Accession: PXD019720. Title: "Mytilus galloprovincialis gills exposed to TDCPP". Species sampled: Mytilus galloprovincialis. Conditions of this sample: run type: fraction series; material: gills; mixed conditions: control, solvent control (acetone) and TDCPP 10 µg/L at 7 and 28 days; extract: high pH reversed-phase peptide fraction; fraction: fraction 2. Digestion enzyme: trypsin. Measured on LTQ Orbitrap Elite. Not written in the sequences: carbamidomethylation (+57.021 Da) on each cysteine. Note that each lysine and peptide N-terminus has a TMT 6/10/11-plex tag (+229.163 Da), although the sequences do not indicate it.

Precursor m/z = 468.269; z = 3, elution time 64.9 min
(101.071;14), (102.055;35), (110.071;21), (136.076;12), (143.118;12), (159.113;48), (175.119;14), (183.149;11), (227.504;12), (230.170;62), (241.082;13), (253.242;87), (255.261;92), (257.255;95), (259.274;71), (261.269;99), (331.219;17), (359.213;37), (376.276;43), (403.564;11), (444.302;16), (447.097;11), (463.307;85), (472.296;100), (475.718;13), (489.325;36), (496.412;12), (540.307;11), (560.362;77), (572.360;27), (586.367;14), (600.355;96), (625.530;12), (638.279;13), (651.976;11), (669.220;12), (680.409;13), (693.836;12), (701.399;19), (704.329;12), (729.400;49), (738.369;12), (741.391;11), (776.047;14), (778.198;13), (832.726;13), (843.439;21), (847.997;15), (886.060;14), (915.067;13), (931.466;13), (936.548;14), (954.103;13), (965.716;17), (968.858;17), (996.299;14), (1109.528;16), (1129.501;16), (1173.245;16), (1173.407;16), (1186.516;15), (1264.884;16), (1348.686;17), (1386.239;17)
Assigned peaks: y1 = 376.276, y2 = 463.307, y3 = 560.362, b1 = 359.213, b2 = 472.296, b3 = 600.355, b4 = 729.400, b5 = 843.439, a1 = 331.219, a2 = 444.302, a3 = 572.360, a4 = 701.399, imm Q = 101.071, imm E = 102.055, intact tag = 230.170
Rank 1: ELQENPSK, probability 0.99
Formula: C55[13C]8H105N13[15N]2O20
Monoisotopic mass: 1401.7869 Da
Bonds covered: 7 of 7
Source protein: Protein dpy-30 homolog (MGAL_10B044508, A0A8B6BZA3)
Organism: Mytilus galloprovincialis